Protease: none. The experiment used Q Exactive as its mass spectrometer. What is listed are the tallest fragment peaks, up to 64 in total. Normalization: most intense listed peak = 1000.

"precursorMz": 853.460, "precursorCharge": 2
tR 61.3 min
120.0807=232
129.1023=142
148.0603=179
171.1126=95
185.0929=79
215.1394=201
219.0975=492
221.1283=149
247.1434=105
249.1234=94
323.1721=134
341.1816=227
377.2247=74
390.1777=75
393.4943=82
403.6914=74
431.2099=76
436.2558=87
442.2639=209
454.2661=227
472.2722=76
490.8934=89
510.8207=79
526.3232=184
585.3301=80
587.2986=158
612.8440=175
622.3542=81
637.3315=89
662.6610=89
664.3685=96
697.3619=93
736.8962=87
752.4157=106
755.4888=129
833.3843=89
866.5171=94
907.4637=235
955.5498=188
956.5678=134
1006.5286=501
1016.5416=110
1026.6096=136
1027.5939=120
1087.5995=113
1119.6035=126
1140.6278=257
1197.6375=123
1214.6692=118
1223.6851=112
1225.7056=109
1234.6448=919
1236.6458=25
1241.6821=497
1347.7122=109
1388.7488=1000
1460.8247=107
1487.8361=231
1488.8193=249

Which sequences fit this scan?
GVTTLDIVRANTFVAE
Probability: 0.99

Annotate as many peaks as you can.
y1 148.0603 | y2 219.0975 | y8 907.4637 | y9 1006.5286 | y10 1119.6035 | y11 1234.6448 | y12 1347.7122 | b5 472.2722 | b6 587.2986 | b9 955.5498 | b10 1026.6096 | b11 1140.6278 | b12 1241.6821 | b13 1388.7488 | b14 1487.8361 | b4-18 341.1816 | b5-18 454.2661 | b12-18 1223.6851 | b12-17^2 612.8440 | a2 129.1023 | VA internal 171.1126 | TL internal 215.1394 | TF-28 internal 221.1283 | FV internal 247.1434 | TF internal 249.1234 | TTLD internal 431.2099 | immonium F 120.0807